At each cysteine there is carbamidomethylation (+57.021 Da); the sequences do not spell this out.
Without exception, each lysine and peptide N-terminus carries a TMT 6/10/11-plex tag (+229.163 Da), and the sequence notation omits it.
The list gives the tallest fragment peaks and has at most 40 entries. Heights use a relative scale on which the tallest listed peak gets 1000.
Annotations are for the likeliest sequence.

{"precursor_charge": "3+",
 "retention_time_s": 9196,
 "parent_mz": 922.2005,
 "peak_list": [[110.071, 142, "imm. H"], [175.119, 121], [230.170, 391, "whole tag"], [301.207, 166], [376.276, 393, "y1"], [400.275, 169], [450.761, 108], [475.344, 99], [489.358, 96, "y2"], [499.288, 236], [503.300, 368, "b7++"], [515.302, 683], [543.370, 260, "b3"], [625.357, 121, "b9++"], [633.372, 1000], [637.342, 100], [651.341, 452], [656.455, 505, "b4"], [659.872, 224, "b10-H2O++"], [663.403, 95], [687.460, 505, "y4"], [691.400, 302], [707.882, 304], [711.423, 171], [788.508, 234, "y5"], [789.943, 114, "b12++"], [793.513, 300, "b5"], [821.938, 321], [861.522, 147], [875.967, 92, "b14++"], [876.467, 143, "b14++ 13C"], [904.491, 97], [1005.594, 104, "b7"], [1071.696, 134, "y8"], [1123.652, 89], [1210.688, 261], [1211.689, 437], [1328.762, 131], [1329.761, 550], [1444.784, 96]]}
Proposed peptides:
  SILLHPDPFSIEN(+0.98)GLLTPTLK - secure
Chemical formula: C123[13C]8H212N26[15N]2O36 | Matched intensity: 40% | Source protein: Long-chain-fatty-acid--CoA ligase (ACSL5, A0ABI7W132) | Residues: 693-713 | Neutral mass: 2763.580 Da | Residues the ladder does not order: S1-L3, P6-D7, P8-F9, S10-E12, P18-T19

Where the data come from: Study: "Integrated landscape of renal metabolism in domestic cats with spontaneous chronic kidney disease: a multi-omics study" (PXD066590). The specimen is from Felis catus. Sample conditions: material: kidney cortex. Proteins were cut into peptides with trypsin. Which instrument? Orbitrap Fusion Lumos.